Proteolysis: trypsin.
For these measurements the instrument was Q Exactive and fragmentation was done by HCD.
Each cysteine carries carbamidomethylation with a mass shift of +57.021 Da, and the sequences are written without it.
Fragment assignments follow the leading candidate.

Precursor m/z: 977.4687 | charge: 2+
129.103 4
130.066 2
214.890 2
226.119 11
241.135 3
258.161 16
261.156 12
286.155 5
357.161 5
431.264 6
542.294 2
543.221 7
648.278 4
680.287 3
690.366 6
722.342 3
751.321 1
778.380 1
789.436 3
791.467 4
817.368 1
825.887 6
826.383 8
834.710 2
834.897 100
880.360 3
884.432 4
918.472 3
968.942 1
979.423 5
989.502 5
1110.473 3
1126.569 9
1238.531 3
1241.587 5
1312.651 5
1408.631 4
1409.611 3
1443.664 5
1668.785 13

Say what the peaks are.
- y1-H2O, 129.103
- int. PQ, 226.119
- a2, 258.161
- y2, 261.156
- b2, 286.155
- int. PQM, 357.161
- y4, 431.264
- y5-NH3, 542.294
- int. PQMAD, 543.221
- int. PQMADH, 680.287
- y6, 690.366
- y13^2+, 722.342
- y7, 789.436
- y15-H2O^2+, 825.887
- y15-NH3^2+, 826.383
- y15^2+, 834.897
- y16^2+, 884.432
- y8, 918.472
- y9, 989.502
- y10, 1126.569
- y11, 1241.587
- y13, 1443.664
- y15, 1668.785

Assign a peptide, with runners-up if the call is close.
WVPQMADHAEVMQGINK
Conf.: 0.99
Other possibilities: nothing close

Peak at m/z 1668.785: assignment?
m/z 1668.785 represents y15, namely the last 15 residues (PQMADHAEVMQGINK), charge 1+.